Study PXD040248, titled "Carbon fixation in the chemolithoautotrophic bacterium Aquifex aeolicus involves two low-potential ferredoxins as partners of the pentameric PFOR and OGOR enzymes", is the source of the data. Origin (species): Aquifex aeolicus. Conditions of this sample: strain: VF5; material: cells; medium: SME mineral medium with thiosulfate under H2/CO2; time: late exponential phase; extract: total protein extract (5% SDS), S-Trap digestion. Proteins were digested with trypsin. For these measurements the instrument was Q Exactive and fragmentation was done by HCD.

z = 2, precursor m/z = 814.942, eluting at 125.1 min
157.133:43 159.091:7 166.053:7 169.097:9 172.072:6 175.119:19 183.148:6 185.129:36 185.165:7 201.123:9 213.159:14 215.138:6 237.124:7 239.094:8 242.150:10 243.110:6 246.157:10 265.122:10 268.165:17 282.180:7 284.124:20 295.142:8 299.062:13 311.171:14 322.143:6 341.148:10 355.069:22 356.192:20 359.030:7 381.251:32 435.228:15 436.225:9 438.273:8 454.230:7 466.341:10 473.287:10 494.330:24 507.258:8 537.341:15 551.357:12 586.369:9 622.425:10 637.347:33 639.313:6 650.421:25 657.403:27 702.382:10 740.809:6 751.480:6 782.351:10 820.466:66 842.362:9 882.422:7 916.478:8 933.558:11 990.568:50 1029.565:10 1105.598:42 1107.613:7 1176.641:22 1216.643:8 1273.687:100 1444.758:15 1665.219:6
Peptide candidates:
  AIGNPADGIYALQVAR - 0.99
Bond coverage: 13 of 15
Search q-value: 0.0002
Cleavage: one end was not made by the enzyme
Peak labels:
175.119: y1 +R
246.157: y2 +A
473.287: y4 +QV
586.369: y5 +L
657.403: y6 +A
820.466: y7 +Y
933.558: y8 +I
990.568: y9 +G
1105.598: y10 +D
1176.641: y11 +A
1273.687: y12 +P
637.347: y12++
1444.758: y14 +GN
185.129: b2 +AI
242.150: b3 +G
356.192: b4 +N
639.313: b7 +PAD
507.258: b6-NH3
157.133: a2
169.097: int(PA)
172.072: int(GN)
284.124: int(PAD)
341.148: int(PADG)
454.230: int(PADGI)